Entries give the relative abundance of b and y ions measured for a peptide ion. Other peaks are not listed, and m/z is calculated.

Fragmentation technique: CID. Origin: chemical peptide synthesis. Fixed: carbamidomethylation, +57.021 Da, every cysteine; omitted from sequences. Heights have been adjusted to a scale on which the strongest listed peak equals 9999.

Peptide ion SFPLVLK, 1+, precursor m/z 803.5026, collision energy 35
260.197 [300] "y2", 332.160 [500] "b3", 359.265 [1100] "y3", 445.245 [1899] "b4"
544.313 [3501] "b5", 569.402 [9999] "y5", 657.397 [1300] "b6", 716.471 [300] "y6"

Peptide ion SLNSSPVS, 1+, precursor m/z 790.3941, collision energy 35
302.171 [8681] "y3", 315.166 [769] "b3", 389.203 [2307] "y4", 402.198 [549] "b4"
476.235 [879] "y5", 489.230 [8681] "b5", 586.283 [1099] "b6", 590.278 [2417] "y6"
685.352 [9999] "b7", 703.362 [220] "y7"

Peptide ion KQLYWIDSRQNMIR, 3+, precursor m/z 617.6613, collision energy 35
452.743 [9999] "y7^2", 510.256 [300] "y8^2", 533.308 [200] "b4", 566.798 [200] "y9^2"
595.819 [200] "b9^2", 659.838 [900] "y10^2", 661.345 [400] "y5", 719.388 [100] "b5"
741.370 [1800] "y11^2", 782.390 [100] "b12^2", 797.912 [4599] "y12^2", 838.932 [300] "b13^2"
861.941 [6498] "y13^2", 904.478 [100] "y7", 947.499 [1899] "b7"

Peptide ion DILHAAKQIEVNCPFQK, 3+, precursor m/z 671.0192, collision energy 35
229.118 [800] "b2", 275.171 [300] "y2", 275.653 [100] "b5^2", 311.171 [200] "b6^2"
342.202 [600] "b3", 375.219 [500] "b7^2", 397.187 [200] "y6^2", 422.240 [400] "y3"
439.248 [1300] "b8^2", 446.721 [600] "y7^2", 479.261 [1899] "b4", 495.790 [2500] "b9^2"
519.293 [3701] "y4", 550.298 [2099] "b5", 560.311 [2400] "b10^2", 567.784 [300] "y9^2"
609.846 [4299] "b11^2", 621.336 [2800] "b6", 631.814 [300] "y10^2", 679.323 [1500] "y5"
695.861 [800] "y11^2", 731.380 [3200] "y12^2", 746.882 [2800] "b13^2", 749.430 [1600] "b7"
766.898 [6899] "y13^2", 793.366 [6000] "y6", 795.409 [1000] "b14^2", 835.428 [7001] "y14^2"
868.943 [700] "b15^2", 877.489 [1600] "b8", 892.435 [9999] "y7", 932.972 [2700] "b16^2"
990.573 [1000] "b9", 1021.477 [4099] "y8", 1119.616 [600] "b10", 1134.561 [1100] "y9"
1218.684 [300] "b11", 1262.620 [200] "y10"

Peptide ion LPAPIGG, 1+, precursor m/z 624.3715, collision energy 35
211.144 [1899] "b2", 246.145 [300] "y3", 282.181 [700] "b3", 343.198 [9999] "y4"
379.234 [1000] "b4", 414.235 [3200] "y5", 492.318 [2700] "b5", 511.287 [2600] "y6"
549.340 [1700] "b6"

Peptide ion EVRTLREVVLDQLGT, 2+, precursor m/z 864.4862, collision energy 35
533.257 [100] "y5", 541.819 [300] "b9^2", 598.362 [400] "b10^2", 655.875 [9999] "b11^2"
719.904 [600] "b12^2", 750.431 [100] "y13^2", 755.452 [200] "b6", 776.446 [400] "b13^2"
799.965 [3601] "y14^2", 804.957 [500] "b14^2", 1310.743 [200] "b11", 1343.753 [200] "y12"

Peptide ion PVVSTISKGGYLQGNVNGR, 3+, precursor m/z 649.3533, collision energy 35
197.128 [200] "b2", 232.140 [700] "y2", 296.197 [300] "b3", 346.183 [2500] "y3"
372.691 [1100] "y7^2", 383.229 [300] "b4", 406.747 [200] "b8^2", 429.233 [1999] "y8^2"
435.258 [200] "b9^2", 445.252 [1200] "y4", 463.769 [300] "b10^2", 484.277 [400] "b5"
510.765 [900] "y9^2", 539.275 [400] "y10^2", 545.301 [1500] "b11^2", 559.295 [2099] "y5"
567.786 [1000] "y11^2", 597.361 [700] "b6", 601.843 [3401] "b12^2", 616.316 [9999] "y6"
631.834 [5400] "y12^2", 665.872 [4299] "b13^2", 675.350 [200] "y13^2", 684.393 [200] "b7"
694.383 [1400] "b14^2", 731.892 [300] "y14^2", 744.375 [6201] "y7", 751.404 [1200] "b15^2"
782.416 [500] "y15^2", 800.938 [2700] "b16^2", 812.488 [600] "b8", 857.459 [2400] "y8"
869.509 [500] "b9", 875.466 [200] "y17^2", 886.471 [700] "b18^2", 926.531 [900] "b10"
1020.522 [100] "y9", 1089.594 [1899] "b11", 1202.678 [800] "b12"

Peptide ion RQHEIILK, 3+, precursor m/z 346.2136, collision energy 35
130.602 [200] "y2^2", 147.113 [2800] "y1", 211.617 [4299] "b3^2", 243.686 [300] "y4^2"
260.197 [2500] "y2", 276.138 [8598] "b4^2", 285.167 [2099] "b2", 308.207 [400] "y5^2"
332.680 [8300] "b5^2", 373.281 [2500] "y3", 376.737 [2900] "y6^2", 389.222 [9999] "b6^2"
422.226 [5000] "b3", 440.766 [300] "y7^2", 445.764 [4599] "b7^2", 486.365 [4599] "y4"
551.268 [1300] "b4", 615.408 [2600] "y5", 664.353 [1800] "b5", 777.437 [500] "b6"

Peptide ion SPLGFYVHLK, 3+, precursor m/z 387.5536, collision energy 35
147.113 [204] "y1", 185.092 [1326] "b2", 199.132 [204] "y3^2", 248.666 [204] "y4^2"
260.197 [408] "y2", 298.176 [714] "b3", 330.197 [510] "y5^2", 355.198 [306] "b4"
397.256 [714] "y3", 403.732 [1122] "y6^2", 432.242 [5406] "y7^2", 451.232 [408] "b8^2"
488.784 [9999] "y8^2", 496.324 [919] "y4", 502.266 [510] "b5", 507.774 [204] "b9^2"
537.311 [1938] "y9^2", 659.388 [612] "y5", 665.329 [408] "b6", 806.456 [102] "y6"
863.477 [204] "y7"